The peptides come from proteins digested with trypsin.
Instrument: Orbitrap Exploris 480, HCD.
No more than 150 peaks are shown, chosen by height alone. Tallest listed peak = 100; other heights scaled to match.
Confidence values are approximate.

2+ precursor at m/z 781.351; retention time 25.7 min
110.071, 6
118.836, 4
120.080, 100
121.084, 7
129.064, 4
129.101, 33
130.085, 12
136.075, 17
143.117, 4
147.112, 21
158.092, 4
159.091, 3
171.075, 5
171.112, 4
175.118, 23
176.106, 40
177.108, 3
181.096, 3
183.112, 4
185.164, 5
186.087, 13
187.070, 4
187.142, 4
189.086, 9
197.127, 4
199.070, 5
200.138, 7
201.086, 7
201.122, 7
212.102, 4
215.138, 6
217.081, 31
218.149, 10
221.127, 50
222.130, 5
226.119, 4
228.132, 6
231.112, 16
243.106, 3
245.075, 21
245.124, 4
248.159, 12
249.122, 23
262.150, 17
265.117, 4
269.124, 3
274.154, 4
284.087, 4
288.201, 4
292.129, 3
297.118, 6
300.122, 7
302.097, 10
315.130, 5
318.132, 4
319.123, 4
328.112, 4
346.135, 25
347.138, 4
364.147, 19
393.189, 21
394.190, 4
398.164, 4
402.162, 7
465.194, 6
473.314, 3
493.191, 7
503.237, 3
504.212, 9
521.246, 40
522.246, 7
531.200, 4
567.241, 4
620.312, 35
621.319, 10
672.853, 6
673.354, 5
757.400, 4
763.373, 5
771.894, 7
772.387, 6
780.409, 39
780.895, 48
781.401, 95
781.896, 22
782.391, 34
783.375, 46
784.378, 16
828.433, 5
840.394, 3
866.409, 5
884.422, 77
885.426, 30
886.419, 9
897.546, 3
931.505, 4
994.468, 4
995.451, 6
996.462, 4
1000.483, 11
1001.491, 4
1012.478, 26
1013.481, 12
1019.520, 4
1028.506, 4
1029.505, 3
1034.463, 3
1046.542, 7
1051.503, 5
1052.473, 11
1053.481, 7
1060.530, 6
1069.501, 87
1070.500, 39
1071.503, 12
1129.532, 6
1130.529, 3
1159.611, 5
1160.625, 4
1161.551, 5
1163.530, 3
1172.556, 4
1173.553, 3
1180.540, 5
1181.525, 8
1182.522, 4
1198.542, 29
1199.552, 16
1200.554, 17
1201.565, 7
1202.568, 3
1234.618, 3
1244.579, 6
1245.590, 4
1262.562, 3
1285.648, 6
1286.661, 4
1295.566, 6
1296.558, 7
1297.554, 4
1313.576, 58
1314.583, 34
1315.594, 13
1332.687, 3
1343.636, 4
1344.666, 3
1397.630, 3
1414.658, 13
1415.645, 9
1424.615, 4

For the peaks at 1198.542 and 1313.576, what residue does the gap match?
Taking the difference yields 115.034, in agreement with aspartate (D), residue mass 115.027.

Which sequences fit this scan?
FTDEGQTYVQMSR, probability 99%

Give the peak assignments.
175.118 y1 +R
262.150 y2 +S
393.189 y3 +M
521.246 y4 +Q
620.312 y5 +V
783.375 y6 +Y
884.422 y7 +T
1012.478 y8 +Q
1069.501 y9 +G
1198.542 y10 +E
1313.576 y11 +D
249.122 b2 +FT
364.147 b3 +D
493.191 b4 +E
158.092 y1-NH3
245.124 y2-NH3
503.237 y4-H2O
866.409 y7-H2O
994.468 y8-H2O
995.451 y8-NH3
1052.473 y9-NH3
1180.540 y10-H2O
1181.525 y10-NH3
1295.566 y11-H2O
231.112 b2-H2O
346.135 b3-H2O
221.127 a2
465.194 a4
186.087 internal-GQ
187.070 internal-EG
189.086 internal-TD-CO
199.070 internal-TD-H2O
200.138 internal-VQ-CO
217.081 internal-TD
228.132 internal-VQ
245.075 internal-DE
265.117 internal-TY
284.087 internal-DEG-H2O
297.118 internal-EGQ-H2O
302.097 internal-DEG
315.130 internal-EGQ
347.138 internal-QMS
120.080 immonium F
136.075 immonium Y
121.084 immonium F 13C
222.130 a2 13C
394.190 y3 13C
522.246 y4 13C
621.319 y5 13C
784.378 y6 13C
885.426 y7 13C
996.462 y8-NH3 13C
1013.481 y8 13C
1053.481 y9-NH3 13C
1070.500 y9 13C
1071.503 y9 13C2
1182.522 y10-NH3 13C
1199.552 y10 13C
1200.554 y10 13C2
1201.565 y10 13C3
1296.558 y11-H2O 13C
1297.554 y11-H2O 13C2
1314.583 y11 13C
1315.594 y11 13C2

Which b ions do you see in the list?
b2, b3 and b4.

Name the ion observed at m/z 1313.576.
The signal at m/z 1313.576 corresponds to y11, namely the last 11 residues (DEGQTYVQMSR), charge 1+.

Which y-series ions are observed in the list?
y1, y2, y3, y4, y5, y6, y7, y8, y9, y10 and y11.

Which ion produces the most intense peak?
m/z 120.080 = immonium F; the immonium ion of phenylalanine.